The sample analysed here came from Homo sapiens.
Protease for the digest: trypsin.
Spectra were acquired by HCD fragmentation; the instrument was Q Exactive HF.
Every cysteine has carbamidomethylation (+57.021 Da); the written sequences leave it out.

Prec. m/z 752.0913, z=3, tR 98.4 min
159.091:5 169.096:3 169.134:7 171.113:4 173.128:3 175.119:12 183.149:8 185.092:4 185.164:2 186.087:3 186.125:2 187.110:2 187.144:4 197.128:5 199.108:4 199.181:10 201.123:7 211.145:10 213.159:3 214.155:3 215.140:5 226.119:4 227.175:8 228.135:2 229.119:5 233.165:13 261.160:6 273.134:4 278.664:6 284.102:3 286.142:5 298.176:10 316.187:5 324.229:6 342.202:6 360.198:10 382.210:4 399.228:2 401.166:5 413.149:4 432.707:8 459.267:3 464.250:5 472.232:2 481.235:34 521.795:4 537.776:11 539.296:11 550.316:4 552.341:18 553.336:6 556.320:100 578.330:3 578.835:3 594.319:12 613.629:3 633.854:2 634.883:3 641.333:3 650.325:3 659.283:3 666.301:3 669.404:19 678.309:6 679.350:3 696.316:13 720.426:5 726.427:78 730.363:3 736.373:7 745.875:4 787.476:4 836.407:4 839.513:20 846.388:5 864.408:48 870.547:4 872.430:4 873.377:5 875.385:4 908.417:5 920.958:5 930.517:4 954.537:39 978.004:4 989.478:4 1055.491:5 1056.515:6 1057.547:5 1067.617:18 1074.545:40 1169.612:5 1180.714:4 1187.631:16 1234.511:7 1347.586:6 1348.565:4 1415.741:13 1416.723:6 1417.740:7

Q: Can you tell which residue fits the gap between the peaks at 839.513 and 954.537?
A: The observed gap, 115.024, agrees with the residue mass of aspartate (D), 115.027.

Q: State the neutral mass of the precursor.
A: The calculation (m/z − 1.00728) × 3 returns 2253.252 Da.

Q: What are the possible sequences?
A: TPDSPPTPAPLLLDLGIPVGQR [95%]

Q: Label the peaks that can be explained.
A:
- 169.096: internal PA
- 169.134: internal PV-CO
- 171.113: a2
- 175.119: y1
- 183.149: internal PL-CO
- 185.092: internal SP
- 186.087: internal GQ
- 197.128: internal PV
- 199.108: b2
- 199.181: internal LL-CO
- 201.123: internal LD-CO
- 211.145: internal PL
- 227.175: internal LL
- 229.119: internal LD
- 278.664: y5++
- 286.142: a3
- 324.229: internal PLL
- 342.202: internal LLD
- 360.198: y3
- 382.210: internal PVGQ
- 401.166: b4
- 459.267: y4
- 464.250: internal PPTPA
- 539.296: y5-NH3
- 552.341: internal PLLLD
- 556.320: y5
- 669.404: y6
- 678.309: b7-H2O
- 696.316: b7
- 726.427: y7
- 839.513: y8
- 864.408: b9
- 954.537: y9
- 1067.617: y10
- 1074.545: b11
- 1169.612: b12-H2O
- 1180.714: y11
- 1187.631: b12
- 1415.741: b14

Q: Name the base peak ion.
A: The peak at m/z 556.320 is the ion y5, which here means the last 5 residues (PVGQR), charge 1+.

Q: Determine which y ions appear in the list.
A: y1, y3, y4, y5, y6, y7, y8, y9, y10 and y11.